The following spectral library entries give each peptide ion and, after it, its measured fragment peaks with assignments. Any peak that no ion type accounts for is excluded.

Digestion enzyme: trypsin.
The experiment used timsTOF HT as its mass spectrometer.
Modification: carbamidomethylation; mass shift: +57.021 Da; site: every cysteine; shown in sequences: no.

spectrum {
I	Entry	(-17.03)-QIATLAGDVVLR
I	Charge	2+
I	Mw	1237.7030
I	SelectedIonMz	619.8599
mz|rel_int|ion
296.161|5.6|b_3
369.212|4.0|a_4
379.199|35.1|b_4-H2O
387.271|4.8|y_3
397.208|24.6|b_4
472.285|1.7|y_9++
482.295|1.6|a_5
486.338|12.4|y_4
492.282|13.8|b_5-H2O
510.295|8.9|b_5
581.328|2.4|b_6
601.369|8.8|y_5
610.857|2.0|p-H2O++
641.366|1.2|y_6-NH3
658.389|74.3|y_6
729.426|100.0|y_7
753.391|2.3|b_8
842.510|36.9|y_8
943.558|3.9|y_9
996.591|3.9|y_10-H2O
}
Match confidence: very high

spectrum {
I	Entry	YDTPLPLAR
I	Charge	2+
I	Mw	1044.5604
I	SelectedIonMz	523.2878
mz|rel_int|ion
279.099|18.8|b_2
324.228|3.5|internal LPL
380.144|6.1|b_3
456.292|45.0|y_4
569.373|14.8|y_5
666.428|100.0|y_6
749.469|7.7|y_7-H2O
767.473|24.4|y_7
864.493|10.7|y_8-H2O
882.506|8.6|y_8
}
Match confidence: very high

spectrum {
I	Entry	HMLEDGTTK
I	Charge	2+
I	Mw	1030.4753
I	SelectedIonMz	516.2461
mz|rel_int|ion
241.113|13.7|a_2
269.107|12.6|b_2
382.187|15.9|b_3
406.227|41.7|y_4
511.237|14.0|b_4
521.255|15.6|y_5
626.267|9.6|b_5
650.294|23.6|y_6
683.287|13.4|b_6
763.383|100.0|y_7
766.325|13.8|b_7-H2O
784.325|15.7|b_7
867.371|20.1|b_8-H2O
894.421|72.6|y_8
}
Match confidence: very high